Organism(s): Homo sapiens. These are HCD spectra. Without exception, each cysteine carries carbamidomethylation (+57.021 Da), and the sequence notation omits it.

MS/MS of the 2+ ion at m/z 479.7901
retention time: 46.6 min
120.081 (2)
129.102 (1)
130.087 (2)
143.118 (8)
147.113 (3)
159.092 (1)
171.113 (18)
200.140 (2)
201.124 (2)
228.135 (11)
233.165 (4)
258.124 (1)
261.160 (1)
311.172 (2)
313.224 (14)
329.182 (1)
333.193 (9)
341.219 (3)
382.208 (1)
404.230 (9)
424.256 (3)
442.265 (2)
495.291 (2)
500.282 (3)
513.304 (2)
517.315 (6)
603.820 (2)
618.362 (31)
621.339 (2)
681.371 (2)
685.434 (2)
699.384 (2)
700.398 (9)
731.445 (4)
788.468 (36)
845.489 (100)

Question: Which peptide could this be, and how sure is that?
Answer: IGGITIAWK
Confidence: very strong
Runners-up: n/a

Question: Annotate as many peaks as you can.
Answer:
m/z 129.102: y_1-H2O
m/z 130.087: y_1-NH3
m/z 143.118: a_2
m/z 147.113: y_1
m/z 159.092: immonium W
m/z 171.113: b_2
m/z 200.140: a_3
m/z 228.135: b_3
m/z 258.124: internal-AW
m/z 313.224: a_4
m/z 329.182: internal-GGIT
m/z 333.193: y_2
m/z 341.219: b_4
m/z 404.230: y_3
m/z 424.256: b_5-H2O
m/z 442.265: b_5
m/z 517.315: y_4
m/z 618.362: y_5
m/z 731.445: y_6
m/z 788.468: y_7
m/z 845.489: y_8

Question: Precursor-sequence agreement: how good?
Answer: theoretical_mz=479.7897; error=+0.9 ppm.